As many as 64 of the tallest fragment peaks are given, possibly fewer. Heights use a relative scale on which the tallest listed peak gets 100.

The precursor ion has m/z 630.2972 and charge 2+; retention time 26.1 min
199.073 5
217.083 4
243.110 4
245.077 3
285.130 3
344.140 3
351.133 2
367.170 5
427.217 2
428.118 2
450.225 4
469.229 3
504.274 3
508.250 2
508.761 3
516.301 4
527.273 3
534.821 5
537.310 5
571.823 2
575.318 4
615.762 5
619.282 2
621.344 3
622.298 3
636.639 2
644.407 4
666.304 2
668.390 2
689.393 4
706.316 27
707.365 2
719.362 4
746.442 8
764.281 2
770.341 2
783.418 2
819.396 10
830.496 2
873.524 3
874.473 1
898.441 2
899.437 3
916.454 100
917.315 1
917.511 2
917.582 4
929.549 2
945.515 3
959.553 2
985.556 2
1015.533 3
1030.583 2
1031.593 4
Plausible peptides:
- DEVPLSEWER (confidence 99%)
Formula: C55H82N14O20; Calculated monoisotopic mass: 1258.5830 Da; Precursor mass error: -2.5 ppm; Intensity explained: 56%; Backbone bonds with an ion: 5 of 9; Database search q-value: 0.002; Observed mass: 1258.580 Da; Order not fixed by the main ion series: D1-E2, E7-R10
Identified fragments: a2 (217.083), b2 (245.077), b3 (344.140), int. PLSE (427.217), y7-NH3 2+ (450.225), y4 (619.282), y5 (706.316), y6 (819.396), y7-H2O (898.441), y7-NH3 (899.437), y7 (916.454), y8 (1015.533)

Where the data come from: The biological material was derived from Nicotiana benthamiana. Agroinfiltrated leaves; biotin 200 µM for 6 h; RIPA lysis, desalting, streptavidin bead enrichment, on-bead trypsin digestion; nanoElute 2 with timsTOF Pro 2, DDA. Anti-Flag immunoprecipitation runs on Q Exactive Plus. Experimental condition: material: leaf; treatment: TurboID-EYFP-p14 (bait); extract: streptavidin enrichment of biotinylated proteins; dose: 200 µM biotin; time: 40 h post-infiltration plus 6 h biotin; method: timsTOF Pro 2, DDA. For digestion, trypsin was used.